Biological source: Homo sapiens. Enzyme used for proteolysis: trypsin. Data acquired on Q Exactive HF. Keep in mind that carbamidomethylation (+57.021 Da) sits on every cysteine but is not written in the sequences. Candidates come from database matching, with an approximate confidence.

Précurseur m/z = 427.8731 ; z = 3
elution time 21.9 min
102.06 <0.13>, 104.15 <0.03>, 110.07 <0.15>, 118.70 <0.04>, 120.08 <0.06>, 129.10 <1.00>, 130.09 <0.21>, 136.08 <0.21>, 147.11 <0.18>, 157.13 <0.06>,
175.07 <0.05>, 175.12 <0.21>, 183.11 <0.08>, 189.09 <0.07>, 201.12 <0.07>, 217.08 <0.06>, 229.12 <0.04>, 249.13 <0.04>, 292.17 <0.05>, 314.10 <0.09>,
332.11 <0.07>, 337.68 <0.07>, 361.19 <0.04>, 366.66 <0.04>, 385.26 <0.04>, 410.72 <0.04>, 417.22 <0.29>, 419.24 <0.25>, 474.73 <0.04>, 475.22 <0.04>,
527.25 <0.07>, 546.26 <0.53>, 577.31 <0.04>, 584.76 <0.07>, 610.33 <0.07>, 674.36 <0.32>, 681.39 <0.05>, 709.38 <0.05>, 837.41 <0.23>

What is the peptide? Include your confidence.
* LDSEYKEGGQR	firm, 99%

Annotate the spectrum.
102.06 → immonium E
136.08 → immonium Y
175.12 → y(1)
189.09 → int(SE-28)
201.12 → a(2)
217.08 → int(SE)
229.12 → b(2)
292.17 → int(YK)
314.10 → int(DSE-18)
332.11 → int(DSE)
337.68 → y(6)^2+
417.22 → y(4)
474.73 → y(8)-18^2+
475.22 → y(8)-17^2+
527.25 → y(9)^2+
546.26 → y(5)
584.76 → y(10)^2+
674.36 → y(6)
837.41 → y(7)

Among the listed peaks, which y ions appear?
y1, y4, y5, y6, y7, y9 and y10.

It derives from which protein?
Transmembrane protein 19 (TMEM19, Q96HH6), residues 121 to 131.

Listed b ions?
b2.